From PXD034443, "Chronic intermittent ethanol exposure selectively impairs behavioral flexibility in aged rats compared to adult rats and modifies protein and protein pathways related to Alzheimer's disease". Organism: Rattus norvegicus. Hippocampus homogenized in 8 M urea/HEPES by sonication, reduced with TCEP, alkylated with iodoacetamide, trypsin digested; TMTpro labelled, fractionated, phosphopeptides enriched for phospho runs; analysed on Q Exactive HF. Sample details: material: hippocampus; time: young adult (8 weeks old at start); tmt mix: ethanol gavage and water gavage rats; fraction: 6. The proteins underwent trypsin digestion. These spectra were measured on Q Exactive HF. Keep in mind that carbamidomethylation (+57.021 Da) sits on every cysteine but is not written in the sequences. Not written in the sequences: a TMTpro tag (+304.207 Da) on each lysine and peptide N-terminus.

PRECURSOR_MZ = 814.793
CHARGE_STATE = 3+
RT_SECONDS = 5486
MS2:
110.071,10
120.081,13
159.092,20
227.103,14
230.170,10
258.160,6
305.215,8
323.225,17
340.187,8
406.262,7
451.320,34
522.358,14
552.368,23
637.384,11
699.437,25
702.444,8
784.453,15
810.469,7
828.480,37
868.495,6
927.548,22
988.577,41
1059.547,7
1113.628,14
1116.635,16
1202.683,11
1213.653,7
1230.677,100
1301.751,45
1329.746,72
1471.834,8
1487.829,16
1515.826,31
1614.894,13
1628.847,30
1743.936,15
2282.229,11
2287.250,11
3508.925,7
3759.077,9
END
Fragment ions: 120.081 -> imm(F), 159.092 -> imm(W), 305.215 -> tag ion, 451.320 -> y1, 552.368 -> y2, 699.437 -> y3, 810.469 -> y4-H2O, 828.480 -> y4, 927.548 -> y5, 988.577 -> b6, 1113.628 -> y6, 1116.635 -> b7, 1202.683 -> a8, 1213.653 -> b8-NH3, 1230.677 -> b8, 1301.751 -> a9, 1329.746 -> b9, 1487.829 -> a10, 1515.826 -> b10, 1614.894 -> b11, 1743.936 -> b12
Leading candidate: RIEGLDQNVWVEFTK (99%)
Modified residues: only the fixed ones | Intensity explained: 73% | Backbone bonds with an ion: 9 of 14 | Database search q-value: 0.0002 | Precursor neutral mass: 2441.357 Da | Stretches of unproven order: R1-D6